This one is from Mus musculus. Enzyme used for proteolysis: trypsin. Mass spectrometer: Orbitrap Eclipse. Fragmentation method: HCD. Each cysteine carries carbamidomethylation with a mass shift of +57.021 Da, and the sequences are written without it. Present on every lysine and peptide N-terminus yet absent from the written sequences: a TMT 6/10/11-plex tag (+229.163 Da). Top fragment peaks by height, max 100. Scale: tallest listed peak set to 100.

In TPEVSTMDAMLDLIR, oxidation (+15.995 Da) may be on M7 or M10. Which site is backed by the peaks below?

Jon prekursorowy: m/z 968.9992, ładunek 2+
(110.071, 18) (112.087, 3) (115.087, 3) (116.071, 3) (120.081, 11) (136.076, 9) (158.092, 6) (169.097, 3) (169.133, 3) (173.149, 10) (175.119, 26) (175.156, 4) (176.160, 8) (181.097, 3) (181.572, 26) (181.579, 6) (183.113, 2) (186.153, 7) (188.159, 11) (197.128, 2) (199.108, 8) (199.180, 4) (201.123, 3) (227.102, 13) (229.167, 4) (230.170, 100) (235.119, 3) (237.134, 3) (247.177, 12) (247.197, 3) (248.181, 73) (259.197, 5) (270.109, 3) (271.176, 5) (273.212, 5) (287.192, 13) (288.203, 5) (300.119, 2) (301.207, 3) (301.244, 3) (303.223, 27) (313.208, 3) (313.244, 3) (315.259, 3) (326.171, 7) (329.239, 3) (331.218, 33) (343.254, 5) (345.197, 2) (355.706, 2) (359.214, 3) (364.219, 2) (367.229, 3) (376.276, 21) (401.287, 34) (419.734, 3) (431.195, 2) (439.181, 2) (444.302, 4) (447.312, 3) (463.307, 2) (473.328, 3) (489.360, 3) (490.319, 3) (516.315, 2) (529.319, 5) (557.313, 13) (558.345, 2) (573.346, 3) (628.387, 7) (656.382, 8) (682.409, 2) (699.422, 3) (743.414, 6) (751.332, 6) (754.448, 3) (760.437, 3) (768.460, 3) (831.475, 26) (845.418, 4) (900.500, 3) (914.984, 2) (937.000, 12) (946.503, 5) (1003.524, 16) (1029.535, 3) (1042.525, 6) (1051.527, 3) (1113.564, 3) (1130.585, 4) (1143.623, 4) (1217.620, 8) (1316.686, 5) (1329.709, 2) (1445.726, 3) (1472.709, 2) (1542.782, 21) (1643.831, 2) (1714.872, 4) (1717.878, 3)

Supporting ion data: y(6) at 760.437, y(7) at 831.475 and y(8) at 946.503. Fit: M7, not M10. The site is M7: TPEVSTM(ox)DAMLDLIR.

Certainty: 99%
Annotation:
ion	m/z
intact tag	230.170
y(3)	401.287
b(1)	331.218
a(1)	303.223
y(1)	175.119
y(7)	831.475
y(14)-CH4SO	1542.782
b(3)	557.313
p-CH4SO++	937.000
b(4)	656.382
y(11)-CH4SO	1217.620
internal PEV	326.171
a(4)	628.387
b(8)-CH4SO	1042.525
b(5)	743.414
y(1)-NH3	158.092
y(12)-CH4SO	1316.686
a(3)	529.319
y(2)	288.203
y(8)	946.503
y(2)-NH3	271.176
y(10)-CH4SO	1130.585
b(9)-CH4SO	1113.564
y(9)-CH4SO	1029.535
y(13)-CH4SO	1445.726
y(6)	760.437
Imm-R-NH3	112.087
b(12)-CH4SO	1472.709
y(4)	516.315
internal DAML	431.195